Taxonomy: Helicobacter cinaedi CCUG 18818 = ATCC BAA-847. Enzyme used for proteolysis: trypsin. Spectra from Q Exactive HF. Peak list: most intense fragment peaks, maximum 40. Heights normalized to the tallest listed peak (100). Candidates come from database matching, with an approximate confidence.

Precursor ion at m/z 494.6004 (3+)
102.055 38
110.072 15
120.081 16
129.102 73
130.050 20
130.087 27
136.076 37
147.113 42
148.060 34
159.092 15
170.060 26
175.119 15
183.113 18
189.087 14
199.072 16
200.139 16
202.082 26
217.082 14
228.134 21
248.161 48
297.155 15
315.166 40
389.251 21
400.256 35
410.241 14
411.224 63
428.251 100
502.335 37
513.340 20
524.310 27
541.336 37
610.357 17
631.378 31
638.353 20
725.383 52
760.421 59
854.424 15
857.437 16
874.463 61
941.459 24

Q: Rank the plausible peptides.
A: {"KGEILSESNLYTK": "almost certain, 99%"}

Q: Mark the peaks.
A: immonium E at 102.055, y1-H2O at 129.102, y1-NH3 at 130.087, immonium Y at 136.076, y1 at 147.113, internal SE-CO at 189.087, internal SE-H2O at 199.072, internal NL-CO at 200.139, internal SN at 202.082, internal SE at 217.082, internal NL at 228.134, y2 at 248.161, b3-H2O at 297.155, b3 at 315.166, a4 at 400.256, b4-H2O at 410.241, y3 at 411.224, b4 at 428.251, a5 at 513.340, y4 at 524.310, b5 at 541.336, b6-H2O at 610.357, y5 at 638.353, y6 at 725.383, y7 at 854.424, y8 at 941.459

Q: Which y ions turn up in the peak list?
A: y1, y2, y3, y4, y5, y6, y7 and y8.

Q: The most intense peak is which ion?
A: Identity of m/z 428.251: b4 - the first 4 residues (KGEI), charge 1+.

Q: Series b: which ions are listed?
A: b3, b4 and b5.